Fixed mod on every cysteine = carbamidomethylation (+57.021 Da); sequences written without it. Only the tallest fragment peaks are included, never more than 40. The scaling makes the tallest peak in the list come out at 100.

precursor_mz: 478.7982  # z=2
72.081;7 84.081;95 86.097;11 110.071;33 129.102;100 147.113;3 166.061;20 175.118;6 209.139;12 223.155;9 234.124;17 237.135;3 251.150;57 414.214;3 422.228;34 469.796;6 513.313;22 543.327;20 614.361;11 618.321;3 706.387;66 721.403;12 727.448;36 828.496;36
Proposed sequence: KTLTPQLR - 99%
Modified residues: none | Monoisotopic mass: 955.5815 Da | Share of listed intensity explained: 36% | Cleavages seen: 5 of 7 | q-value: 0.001 | From protein: Phosphoribosylformylglycinamidine synthase (purL, Q88P16) | Species: Pseudomonas putida | Observed mass: 955.582 Da | Residues the ladder does not order: P5-L7
Labelled peaks: 84.08 = Imm-K-NH3; 86.10 = Imm-L/I; 175.12 = y1; 469.80 = precursor-H2O^2; 513.31 = y4; 614.36 = y5; 727.45 = y6; 828.50 = y7

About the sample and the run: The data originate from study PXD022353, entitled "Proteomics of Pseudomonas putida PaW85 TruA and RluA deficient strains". The origin of the sample is Pseudomonas putida KT2440. Conditions of this sample: strain: PaW85 (KT2440 isogenic); material: whole cells; genotype: rluA deletion; medium: M9 glucose + casamino acids; time: mid-log phase. The protease here was trypsin. The data come from LTQ Orbitrap XL.